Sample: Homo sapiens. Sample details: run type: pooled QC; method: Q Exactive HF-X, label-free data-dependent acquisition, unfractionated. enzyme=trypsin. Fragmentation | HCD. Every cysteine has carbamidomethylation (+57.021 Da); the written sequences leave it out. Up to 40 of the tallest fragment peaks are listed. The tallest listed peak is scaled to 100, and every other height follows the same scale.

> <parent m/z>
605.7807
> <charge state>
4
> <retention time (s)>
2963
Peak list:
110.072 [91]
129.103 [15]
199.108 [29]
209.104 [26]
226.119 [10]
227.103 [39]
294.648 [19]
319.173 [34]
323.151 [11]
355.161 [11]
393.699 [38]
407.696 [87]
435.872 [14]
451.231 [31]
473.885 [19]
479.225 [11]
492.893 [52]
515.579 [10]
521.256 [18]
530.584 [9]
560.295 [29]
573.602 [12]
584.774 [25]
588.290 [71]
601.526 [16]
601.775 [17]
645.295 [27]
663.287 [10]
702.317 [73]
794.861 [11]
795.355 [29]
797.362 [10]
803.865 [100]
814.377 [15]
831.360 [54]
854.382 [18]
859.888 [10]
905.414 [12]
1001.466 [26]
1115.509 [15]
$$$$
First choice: HALEHPEPGAEHNGLEGPNDSGR, high, 99%
Modified residues: none; Formula: C100H150N34O37; Precursor error: +1.5 ppm; Intensity explained: 85%; Backbone bonds with an ion: 12 of 22; Protein's organism: Homo sapiens
Peak assignments: 110.072 -> immonium H; 199.108 -> internal PE-CO; 209.104 -> b2; 226.119 -> b4^2; 227.103 -> internal PE; 294.648 -> b5^2; 319.173 -> y3; 323.151 -> y6^2; 355.161 -> internal EPGA; 407.696 -> b7^2; 435.872 -> b12^3; 451.231 -> b4; 473.885 -> b13^3; 492.893 -> b14^3; 530.584 -> b15^3; 560.295 -> a5; 573.602 -> b16^3; 584.774 -> b11^2; 588.290 -> b5; 601.526 -> p-NH3^4; 601.775 -> p-NH3^4 13C; 645.295 -> y6; 702.317 -> y7; 794.861 -> y16-H2O^2; 795.355 -> y16-NH3^2; 803.865 -> y16^2; 831.360 -> y8; 1001.466 -> y10; 1115.509 -> y11